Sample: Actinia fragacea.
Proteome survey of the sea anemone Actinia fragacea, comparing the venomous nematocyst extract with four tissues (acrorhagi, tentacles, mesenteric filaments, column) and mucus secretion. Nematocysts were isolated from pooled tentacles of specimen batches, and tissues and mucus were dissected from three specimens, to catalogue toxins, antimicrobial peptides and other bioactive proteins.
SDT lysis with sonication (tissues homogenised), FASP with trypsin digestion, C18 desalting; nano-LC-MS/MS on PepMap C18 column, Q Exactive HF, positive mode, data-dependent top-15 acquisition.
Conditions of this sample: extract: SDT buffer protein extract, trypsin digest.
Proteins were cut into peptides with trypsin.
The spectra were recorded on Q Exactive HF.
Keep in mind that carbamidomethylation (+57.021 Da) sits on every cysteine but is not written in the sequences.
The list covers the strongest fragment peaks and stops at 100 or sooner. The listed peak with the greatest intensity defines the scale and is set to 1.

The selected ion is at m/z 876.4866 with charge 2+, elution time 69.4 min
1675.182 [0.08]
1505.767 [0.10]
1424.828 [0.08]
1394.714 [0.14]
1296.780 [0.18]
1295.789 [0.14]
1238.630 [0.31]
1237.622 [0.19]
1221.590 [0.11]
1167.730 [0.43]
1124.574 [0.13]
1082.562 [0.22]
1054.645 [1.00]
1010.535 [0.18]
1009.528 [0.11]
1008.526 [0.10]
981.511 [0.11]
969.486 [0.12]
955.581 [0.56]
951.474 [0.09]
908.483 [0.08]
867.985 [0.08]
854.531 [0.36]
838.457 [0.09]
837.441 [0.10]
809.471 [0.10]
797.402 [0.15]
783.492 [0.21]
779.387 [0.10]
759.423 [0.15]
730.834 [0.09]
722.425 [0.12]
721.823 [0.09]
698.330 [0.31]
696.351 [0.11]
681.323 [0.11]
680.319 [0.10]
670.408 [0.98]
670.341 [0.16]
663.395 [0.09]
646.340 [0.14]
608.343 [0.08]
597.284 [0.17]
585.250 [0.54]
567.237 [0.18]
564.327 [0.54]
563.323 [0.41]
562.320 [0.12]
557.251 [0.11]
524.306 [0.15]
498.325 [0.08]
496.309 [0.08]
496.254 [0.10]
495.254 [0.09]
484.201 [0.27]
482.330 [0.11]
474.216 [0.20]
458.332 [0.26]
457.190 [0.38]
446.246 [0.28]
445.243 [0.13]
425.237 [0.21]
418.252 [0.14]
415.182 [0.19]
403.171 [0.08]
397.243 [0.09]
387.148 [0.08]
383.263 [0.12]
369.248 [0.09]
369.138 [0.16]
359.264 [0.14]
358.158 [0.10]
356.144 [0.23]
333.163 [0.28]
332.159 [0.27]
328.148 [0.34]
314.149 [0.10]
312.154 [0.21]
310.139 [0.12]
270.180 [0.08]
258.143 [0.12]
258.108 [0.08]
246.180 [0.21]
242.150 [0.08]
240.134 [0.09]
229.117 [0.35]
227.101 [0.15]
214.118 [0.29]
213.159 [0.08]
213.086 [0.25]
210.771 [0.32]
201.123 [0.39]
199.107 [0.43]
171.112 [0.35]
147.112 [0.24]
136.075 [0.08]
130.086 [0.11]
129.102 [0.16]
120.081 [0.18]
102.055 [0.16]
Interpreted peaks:
| m/z | ion |
|---|---|
| 1054.645 | y10 |
| 670.408 | y6 |
| 955.581 | y9 |
| 585.250 | b5 |
| 199.107 | b2 |
| 1167.730 | y11 |
| 201.123 | int VT |
| 457.190 | b4 |
| 854.531 | y8 |
| 171.112 | a2 |
| 328.148 | b3 |
| 698.330 | b6 |
| 484.201 | int PEEQ |
| 458.332 | y4 |
| 213.086 | int PD |
| 147.112 | y1 |
| 356.144 | int PEE |
| 1082.562 | b10 |
| 312.154 | int PDV |
| 783.492 | y7 |
| 246.180 | y2 |
| 425.237 | int LPDV |
| 567.237 | b5-H2O |
| 597.284 | int PEEQI |
| 670.341 | a6 |
| 369.138 | int EEQ-H2O |
| 129.102 | y1-H2O |
| 102.055 | E immonium |
| 797.402 | b7 |
| 227.101 | int PE |
| 524.306 | int PDVLV |
| 359.264 | y3 |
| 1295.789 | y12 |
| 310.139 | b3-H2O |
| 969.486 | b9 |
| 557.251 | a5 |
| 696.351 | int PEEQIV |
| 130.086 | y1-NH3 |
| 680.319 | b6-H2O |
| 779.387 | b7-H2O |
| 951.474 | b9-H2O |
| 1424.828 | y13 |
| 387.148 | int EEQ |
| 258.108 | int EQ |
| 213.159 | int IV |
| 242.150 | int QI |
Sequence: TPEEQIVTALPDVLVK
Estimated confidence: 90%
Mass error: -7.4 ppm; Bond coverage: 13 of 15; Precursor neutral mass: 1750.959 Da
Likely interfering peptide: DLEGVNNTADLLNSFK [z=2] - b2 229.117, b3 358.158, b4 415.182, y4 495.254, y9 1008.526